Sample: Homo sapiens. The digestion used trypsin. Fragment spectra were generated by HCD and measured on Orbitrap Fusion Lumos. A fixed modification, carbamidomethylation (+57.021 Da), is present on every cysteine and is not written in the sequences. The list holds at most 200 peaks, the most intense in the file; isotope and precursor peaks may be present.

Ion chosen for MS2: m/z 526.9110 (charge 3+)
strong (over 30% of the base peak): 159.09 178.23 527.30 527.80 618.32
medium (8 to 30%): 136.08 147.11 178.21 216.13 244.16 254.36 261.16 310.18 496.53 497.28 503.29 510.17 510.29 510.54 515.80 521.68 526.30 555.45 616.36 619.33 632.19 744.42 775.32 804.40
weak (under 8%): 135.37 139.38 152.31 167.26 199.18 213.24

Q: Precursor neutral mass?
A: Multiplying (m/z − 1.00728) by 3 gives a neutral mass of 1577.711 Da.

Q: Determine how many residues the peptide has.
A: 11 residues.

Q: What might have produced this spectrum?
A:
- SKWDEEWDK[+114.0429]NK, near certain

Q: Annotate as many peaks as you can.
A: y_1 = 147.11, Imm-W = 159.09, b_2 = 216.13, y_2 = 261.16, y_3 = 503.29, y_4 = 618.32, y_4+i = 619.33, b_6 = 775.32, y_5 = 804.40

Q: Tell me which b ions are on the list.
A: b2 and b6.

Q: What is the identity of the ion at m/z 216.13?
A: The peak at m/z 216.13 is the ion b_2, which here means the first 2 residues (SK), charge 1+.

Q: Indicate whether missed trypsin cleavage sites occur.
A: Total missed: 1 (after K2).

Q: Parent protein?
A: Clathrin interactor 1 (CLINT1, Q14677), residues 182 to 192.